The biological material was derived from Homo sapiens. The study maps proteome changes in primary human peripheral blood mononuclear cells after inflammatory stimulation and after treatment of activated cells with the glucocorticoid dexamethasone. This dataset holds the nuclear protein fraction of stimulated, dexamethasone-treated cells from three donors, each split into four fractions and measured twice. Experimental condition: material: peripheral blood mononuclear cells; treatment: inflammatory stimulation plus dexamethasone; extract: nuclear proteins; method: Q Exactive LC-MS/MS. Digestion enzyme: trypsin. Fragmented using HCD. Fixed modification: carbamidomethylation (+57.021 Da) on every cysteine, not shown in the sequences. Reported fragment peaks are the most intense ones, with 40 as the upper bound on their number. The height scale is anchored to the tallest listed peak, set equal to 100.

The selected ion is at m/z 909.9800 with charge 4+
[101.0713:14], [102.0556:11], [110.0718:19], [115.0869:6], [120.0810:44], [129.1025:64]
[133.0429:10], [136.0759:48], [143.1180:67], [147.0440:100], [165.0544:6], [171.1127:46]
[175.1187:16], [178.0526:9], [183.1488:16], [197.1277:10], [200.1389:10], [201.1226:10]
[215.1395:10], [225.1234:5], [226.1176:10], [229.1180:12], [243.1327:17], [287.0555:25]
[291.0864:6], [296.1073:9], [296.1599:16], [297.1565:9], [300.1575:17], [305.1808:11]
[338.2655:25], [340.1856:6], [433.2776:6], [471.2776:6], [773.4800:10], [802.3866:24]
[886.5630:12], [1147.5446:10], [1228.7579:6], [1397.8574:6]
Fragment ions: y3 +GTK = 305.18 | y4 +K = 433.28 | y7 +QVL = 773.48 | y8 +L = 886.56 | y13 = 1397.86 | b2 +AV = 171.11 | b3 +E = 300.16 | y1-H2O = 129.10 | a2 = 143.12 | internal PQA = 297.16 | imm. Q = 101.07 | imm. E = 102.06 | imm. C(cam) = 133.04 | imm. Y = 136.08
Ranking:
1. AVELDSESRYPQALVCYQEGIDLLLQVLKGTK as its M+1 isotope (confidence 55%)
Observed mass: 3635.891 Da (M+1 peak)